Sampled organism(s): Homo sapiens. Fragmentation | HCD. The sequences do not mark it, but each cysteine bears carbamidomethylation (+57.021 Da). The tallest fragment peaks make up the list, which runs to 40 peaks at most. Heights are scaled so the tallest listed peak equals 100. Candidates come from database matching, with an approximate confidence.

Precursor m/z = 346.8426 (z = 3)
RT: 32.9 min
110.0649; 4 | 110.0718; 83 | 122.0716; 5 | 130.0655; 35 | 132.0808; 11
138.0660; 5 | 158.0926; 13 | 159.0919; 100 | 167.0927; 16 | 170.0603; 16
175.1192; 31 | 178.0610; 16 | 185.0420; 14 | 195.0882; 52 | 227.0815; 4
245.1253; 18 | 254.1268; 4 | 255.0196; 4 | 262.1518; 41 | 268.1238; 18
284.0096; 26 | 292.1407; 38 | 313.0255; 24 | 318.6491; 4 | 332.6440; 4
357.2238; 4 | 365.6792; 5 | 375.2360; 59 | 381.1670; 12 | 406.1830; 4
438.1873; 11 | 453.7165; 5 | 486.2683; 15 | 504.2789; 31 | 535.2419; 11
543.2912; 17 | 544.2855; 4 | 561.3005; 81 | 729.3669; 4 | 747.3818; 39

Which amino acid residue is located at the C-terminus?
That is arginine (R).

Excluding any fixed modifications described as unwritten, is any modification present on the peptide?
None to report.

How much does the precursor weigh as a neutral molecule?
Mass (neutral) 1037.506 Da, computed as (m/z − 1.00728) × 3.

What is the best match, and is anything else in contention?
PGHWGELSR (0.99)

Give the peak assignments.
110.0718  immonium H
158.0926  y1-NH3
159.0919  immonium W
167.0927  internal GH-CO
175.1192  y1
195.0882  internal GH
245.1253  y2-NH3
262.1518  y2
268.1238  b5^2+
292.1407  b3
332.6440  b6^2+
357.2238  y3-H2O
365.6792  y6-NH3^2+
375.2360  y3
381.1670  internal GHW
438.1873  internal GHWG
486.2683  y4-H2O
504.2789  y4
535.2419  b5
543.2912  y5-H2O
561.3005  y5
729.3669  y6-H2O
747.3818  y6

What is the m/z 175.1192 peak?
The ion y1 accounts for m/z 175.1192: the last residue (R), charge 1+.

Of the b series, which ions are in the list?
b3, b5 and b6.